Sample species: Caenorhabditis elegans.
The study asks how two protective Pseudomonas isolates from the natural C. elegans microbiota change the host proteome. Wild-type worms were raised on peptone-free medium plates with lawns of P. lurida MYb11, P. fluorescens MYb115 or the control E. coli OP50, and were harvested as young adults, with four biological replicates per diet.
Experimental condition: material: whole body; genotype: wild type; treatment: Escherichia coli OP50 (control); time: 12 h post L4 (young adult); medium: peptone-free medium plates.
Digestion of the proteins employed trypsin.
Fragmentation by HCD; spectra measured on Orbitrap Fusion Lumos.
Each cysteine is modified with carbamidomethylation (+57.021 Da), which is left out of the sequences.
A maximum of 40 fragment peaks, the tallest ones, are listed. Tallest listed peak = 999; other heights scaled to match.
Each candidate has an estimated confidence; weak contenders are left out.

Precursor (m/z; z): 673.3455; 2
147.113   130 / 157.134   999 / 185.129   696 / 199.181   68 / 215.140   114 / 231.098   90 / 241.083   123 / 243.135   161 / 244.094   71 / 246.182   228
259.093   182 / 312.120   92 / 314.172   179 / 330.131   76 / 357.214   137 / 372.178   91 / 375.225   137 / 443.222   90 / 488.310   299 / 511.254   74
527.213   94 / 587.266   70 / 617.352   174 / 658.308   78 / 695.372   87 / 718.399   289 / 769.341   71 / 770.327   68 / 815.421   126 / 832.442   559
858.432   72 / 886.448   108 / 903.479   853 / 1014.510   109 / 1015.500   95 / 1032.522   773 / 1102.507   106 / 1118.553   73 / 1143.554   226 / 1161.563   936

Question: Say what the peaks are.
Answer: {"y1 +K": 147.113, "y2 +V": 246.182, "y3 +E": 375.225, "y4 +L": 488.310, "y5 +E": 617.352, "y6 +T": 718.399, "y7 +N": 832.442, "y8 +A": 903.479, "y9 +E": 1032.522, "y10 +E": 1161.563, "b2 +AL": 185.129, "b3 +E": 314.172, "y3-H2O": 357.214, "y7-NH3": 815.421, "y8-NH3": 886.448, "y9-H2O": 1014.510, "y9-NH3": 1015.500, "y10-H2O": 1143.554, "a2": 157.134, "internal LE-CO": 215.140, "internal TE": 231.098, "internal EE-H2O": 241.083, "internal LE": 243.135, "internal EE": 259.093, "internal EEA-H2O": 312.120, "internal EEA": 330.131, "internal LEE": 372.178}

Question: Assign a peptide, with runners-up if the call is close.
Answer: ALEEANTELEVK
Confidence: 99%

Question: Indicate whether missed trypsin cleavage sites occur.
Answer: No missed sites.

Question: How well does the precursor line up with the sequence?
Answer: Calculation gives m/z 673.3459, hence an error of -0.6 ppm.